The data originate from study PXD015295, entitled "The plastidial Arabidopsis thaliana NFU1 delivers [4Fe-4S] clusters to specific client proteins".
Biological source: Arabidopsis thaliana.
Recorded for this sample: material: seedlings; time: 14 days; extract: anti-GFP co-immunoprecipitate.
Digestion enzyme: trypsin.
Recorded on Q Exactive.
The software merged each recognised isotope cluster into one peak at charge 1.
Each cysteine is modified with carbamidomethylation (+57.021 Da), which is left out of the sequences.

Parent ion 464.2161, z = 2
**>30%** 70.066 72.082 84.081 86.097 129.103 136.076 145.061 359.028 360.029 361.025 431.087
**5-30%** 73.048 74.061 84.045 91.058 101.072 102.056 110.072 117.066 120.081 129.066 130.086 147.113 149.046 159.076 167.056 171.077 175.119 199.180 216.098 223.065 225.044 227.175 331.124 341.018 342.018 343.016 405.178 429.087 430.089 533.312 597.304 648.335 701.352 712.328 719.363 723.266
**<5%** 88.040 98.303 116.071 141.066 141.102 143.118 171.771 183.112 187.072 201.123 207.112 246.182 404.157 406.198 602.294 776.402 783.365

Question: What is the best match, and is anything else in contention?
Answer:
  SGADGFM(+15.99)VK - 99%

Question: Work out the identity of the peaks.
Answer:
- 145.061: b2
- 72.082: V immonium
- 129.103: y1-H2O
- 84.081: K-NH3 immonium
- 597.304: y5
- 648.335: y6-CH4SO
- 120.081: F immonium
- 117.066: a2
- 712.328: y6
- 147.113: y1
- 130.086: y1-NH3
- 216.098: b3
- 331.124: b4
- 783.365: y7
- 246.182: y2
- 88.040: D immonium

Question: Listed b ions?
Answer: b2, b3 and b4.